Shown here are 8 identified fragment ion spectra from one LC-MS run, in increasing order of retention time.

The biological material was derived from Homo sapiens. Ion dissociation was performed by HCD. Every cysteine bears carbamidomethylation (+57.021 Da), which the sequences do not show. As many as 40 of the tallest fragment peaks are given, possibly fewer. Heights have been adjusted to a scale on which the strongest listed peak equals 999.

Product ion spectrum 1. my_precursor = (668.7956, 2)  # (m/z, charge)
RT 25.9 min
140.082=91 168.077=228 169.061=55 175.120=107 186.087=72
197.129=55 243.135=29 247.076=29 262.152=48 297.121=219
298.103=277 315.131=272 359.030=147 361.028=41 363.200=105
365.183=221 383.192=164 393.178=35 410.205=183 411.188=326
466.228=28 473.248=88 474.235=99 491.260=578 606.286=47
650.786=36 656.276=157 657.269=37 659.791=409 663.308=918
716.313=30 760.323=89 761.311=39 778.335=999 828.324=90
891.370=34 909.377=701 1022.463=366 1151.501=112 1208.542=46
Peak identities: y1 +R at 175.120, y2 +S at 262.152, y3 +T at 363.200, y4 +Q at 491.260, y5 +D at 606.286, y6 +G at 663.308, y7 +D at 778.335, y8 +M at 909.377, y9 +L at 1022.463, y10 +E at 1151.501, b2 +QG at 186.087, b3 +E at 315.131, y4-H2O at 473.248, y4-NH3 at 474.235, y7-H2O at 760.323, y7-NH3 at 761.311, y8-H2O at 891.370, b2-H2O at 168.077, b2-NH3 at 169.061, b3-H2O at 297.121, b3-NH3 at 298.103, b4-H2O at 410.205, b4-NH3 at 411.188, b6-H2O at 656.276, b8-H2O at 828.324, precursor-H2O++ at 659.791, EL internal at 243.135, MD internal at 247.076
Candidates, best first:
1. QGELMDGDQTSR (99%)

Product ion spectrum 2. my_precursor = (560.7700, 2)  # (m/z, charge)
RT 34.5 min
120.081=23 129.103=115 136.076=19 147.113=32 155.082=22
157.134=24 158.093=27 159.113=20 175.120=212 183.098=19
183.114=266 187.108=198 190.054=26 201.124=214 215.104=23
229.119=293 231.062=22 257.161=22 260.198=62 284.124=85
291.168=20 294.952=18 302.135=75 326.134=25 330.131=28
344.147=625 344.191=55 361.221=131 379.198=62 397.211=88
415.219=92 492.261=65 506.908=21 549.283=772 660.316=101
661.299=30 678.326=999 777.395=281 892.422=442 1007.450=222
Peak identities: y1 +R at 175.120, y3 +SV at 361.221, y4 +M at 492.261, y5 +G at 549.283, y6 +E at 678.326, y7 +V at 777.395, y8 +D at 892.422, y9 +D at 1007.450, b2 +LD at 229.119, b3 +D at 344.147, y1-NH3 at 158.093, y2-NH3 at 257.161, y3-NH3 at 344.191, y6-H2O at 660.316, y6-NH3 at 661.299, b3-H2O at 326.134, a2 at 201.124, SV-CO internal at 159.113, SV internal at 187.108, DV internal at 215.104, DD internal at 231.062, DDV internal at 330.131
Candidates, best first:
1. LDDVEGMSVR (99%)

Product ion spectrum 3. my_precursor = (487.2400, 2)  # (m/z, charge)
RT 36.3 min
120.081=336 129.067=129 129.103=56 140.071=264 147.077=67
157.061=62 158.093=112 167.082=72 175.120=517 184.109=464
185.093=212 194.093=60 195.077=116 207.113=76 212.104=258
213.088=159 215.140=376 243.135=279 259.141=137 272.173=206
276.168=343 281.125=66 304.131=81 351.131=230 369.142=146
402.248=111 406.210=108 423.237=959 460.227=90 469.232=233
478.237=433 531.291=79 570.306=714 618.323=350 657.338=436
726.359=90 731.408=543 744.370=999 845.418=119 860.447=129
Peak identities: y1 +R at 175.120, y2 +T at 276.168, y3 +F at 423.237, y4 +F at 570.306, y5 +S at 657.338, y6 +S at 744.370, y7 +T at 845.418, y1-NH3 at 158.093, y2-NH3 at 259.141, y3-NH3 at 406.210, y6-H2O at 726.359, b2-H2O at 212.104, b2-NH3 at 213.088, precursor-H2O++ at 478.237, imm(F) at 120.081
Candidates, best first:
1. QTSSFFTR (99%)

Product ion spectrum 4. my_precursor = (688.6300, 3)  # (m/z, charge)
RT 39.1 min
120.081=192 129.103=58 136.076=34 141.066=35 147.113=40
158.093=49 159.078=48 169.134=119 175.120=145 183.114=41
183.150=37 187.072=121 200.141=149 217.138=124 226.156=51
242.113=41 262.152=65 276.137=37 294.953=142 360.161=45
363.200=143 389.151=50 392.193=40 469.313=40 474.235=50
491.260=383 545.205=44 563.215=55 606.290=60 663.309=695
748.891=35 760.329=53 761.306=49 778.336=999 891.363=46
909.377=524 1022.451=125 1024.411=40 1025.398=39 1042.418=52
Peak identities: y1 +R at 175.120, y2 +S at 262.152, y3 +T at 363.200, y4 +Q at 491.260, y5 +D at 606.290, y6 +G at 663.309, y7 +D at 778.336, y8 +M at 909.377, b2 +SA at 159.078, b10 at 1042.418, y1-NH3 at 158.093, y4-NH3 at 474.235, y7-H2O at 760.329, y7-NH3 at 761.306, y8-H2O at 891.363, b2-H2O at 141.066, b3-H2O at 242.113, b4-H2O at 389.151, b6-H2O at 563.215, b10-H2O at 1024.411, b10-NH3 at 1025.398, GE internal at 187.072, FQ internal at 276.137, LMD internal at 360.161, imm(F) at 120.081
Candidates, best first:
1. SATM[Oxidation]SSFQGELMDGDQTSR (99%)

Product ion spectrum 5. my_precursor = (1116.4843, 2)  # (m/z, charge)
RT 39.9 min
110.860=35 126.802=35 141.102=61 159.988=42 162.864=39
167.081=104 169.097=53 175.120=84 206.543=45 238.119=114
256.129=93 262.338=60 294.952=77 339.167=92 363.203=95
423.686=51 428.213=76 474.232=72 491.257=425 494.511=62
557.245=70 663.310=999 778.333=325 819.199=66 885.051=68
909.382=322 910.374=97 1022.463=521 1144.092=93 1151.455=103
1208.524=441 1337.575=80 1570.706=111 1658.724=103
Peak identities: y1 +R at 175.120, y3 +TS at 363.203, y4 +Q at 491.257, y6 +GD at 663.310, y7 +D at 778.333, y8 +M at 909.382, y9 +L at 1022.463, y11 +GE at 1208.524, y14 +SFQ at 1570.706, b2 +AP at 169.097, b3 +S at 256.129, b5 +AT at 428.213, y4-NH3 at 474.232, b3-H2O at 238.119, b6-H2O at 557.245, a2 at 141.102
Candidates, best first:
1. APSATM[Oxidation]SSFQGELMDGDQTSR (99%)

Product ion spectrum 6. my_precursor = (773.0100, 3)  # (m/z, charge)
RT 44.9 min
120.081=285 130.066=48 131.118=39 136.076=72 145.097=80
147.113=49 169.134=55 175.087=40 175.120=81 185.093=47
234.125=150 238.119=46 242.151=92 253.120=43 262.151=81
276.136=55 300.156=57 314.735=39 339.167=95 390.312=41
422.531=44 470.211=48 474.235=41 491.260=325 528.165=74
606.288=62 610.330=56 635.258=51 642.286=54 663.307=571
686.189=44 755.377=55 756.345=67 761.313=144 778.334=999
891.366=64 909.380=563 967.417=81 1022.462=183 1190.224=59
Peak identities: y1 +R at 175.120, y2 +S at 262.151, y4 +QT at 491.260, y5 +D at 606.288, y6 +G at 663.307, y7 +D at 778.334, y8 +M at 909.380, y9 +L at 1022.462, y4-NH3 at 474.235, y7-NH3 at 761.313, y8-H2O at 891.366, b4-H2O at 339.167, b7-H2O at 642.286, a2 at 145.097, a3 at 242.151, PS internal at 185.093, FQ internal at 276.136, GEL internal at 300.156, imm(F) at 120.081
Candidates, best first:
1. TAPSATMSSFQGELMDGDQTSR (90%)

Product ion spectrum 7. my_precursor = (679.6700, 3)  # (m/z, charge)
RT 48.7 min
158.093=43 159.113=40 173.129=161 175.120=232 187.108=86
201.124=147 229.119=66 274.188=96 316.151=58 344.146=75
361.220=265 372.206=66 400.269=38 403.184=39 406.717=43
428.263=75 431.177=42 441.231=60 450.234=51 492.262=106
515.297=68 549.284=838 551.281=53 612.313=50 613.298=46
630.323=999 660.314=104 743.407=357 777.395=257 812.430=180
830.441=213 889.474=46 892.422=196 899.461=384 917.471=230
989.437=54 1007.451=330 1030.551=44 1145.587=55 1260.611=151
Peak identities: y1 +R at 175.120, y2 +V at 274.188, y3 +S at 361.220, y4 +M at 492.262, y5 +G at 549.284, y7 +VE at 777.395, y8 +D at 892.422, y9 +D at 1007.451, b3++ +RAS at 158.093, b4 +L at 428.263, b5 +S at 515.297, b6 +D at 630.323, b7 +L at 743.407, b7++ at 372.206, b8 +S at 830.441, b9 +S at 917.471, b10 +L at 1030.551, b11 +D at 1145.587, b12 +D at 1260.611, y6-H2O at 660.314, y9-H2O at 989.437, b6-H2O at 612.313, b6-NH3 at 613.298, b8-H2O at 812.430, b8-H2O++ at 406.717, b9-H2O at 899.461, b9-H2O++ at 450.234, a4 at 400.269, a9 at 889.474, SV-CO internal at 159.113, SL-CO internal at 173.129, SV internal at 187.108, SL internal at 201.124, DL internal at 229.119, LSD internal at 316.151, LDD internal at 344.146, SLSD internal at 403.184, SLDD internal at 431.177
Candidates, best first:
1. RASLSDLSSLDDVEGMSVR (99%)

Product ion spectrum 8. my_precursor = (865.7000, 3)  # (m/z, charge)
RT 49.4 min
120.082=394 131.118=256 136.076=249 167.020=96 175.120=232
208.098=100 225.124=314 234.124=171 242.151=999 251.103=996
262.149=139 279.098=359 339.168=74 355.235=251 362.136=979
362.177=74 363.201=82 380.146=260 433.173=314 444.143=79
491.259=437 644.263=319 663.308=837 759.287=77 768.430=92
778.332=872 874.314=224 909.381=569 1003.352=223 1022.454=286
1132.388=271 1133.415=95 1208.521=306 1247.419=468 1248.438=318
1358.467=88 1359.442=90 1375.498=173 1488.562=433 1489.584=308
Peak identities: y1 +R at 175.120, y2 +S at 262.149, y3 +T at 363.201, y4 +Q at 491.259, y6 +GD at 663.308, y7 +D at 778.332, y8 +M at 909.381, y9 +L at 1022.454, y11 +GE at 1208.521, b2 +N[Deamidated]Y at 279.098, b3 +T at 380.146, b3-H2O at 362.136, b4-H2O at 433.173, a2 at 251.103, imm(F) at 120.082, imm(Y) at 136.076
Candidates, best first:
1. N[Deamidated]YTAPSATMSSFQGELMDGDQTSR (90%)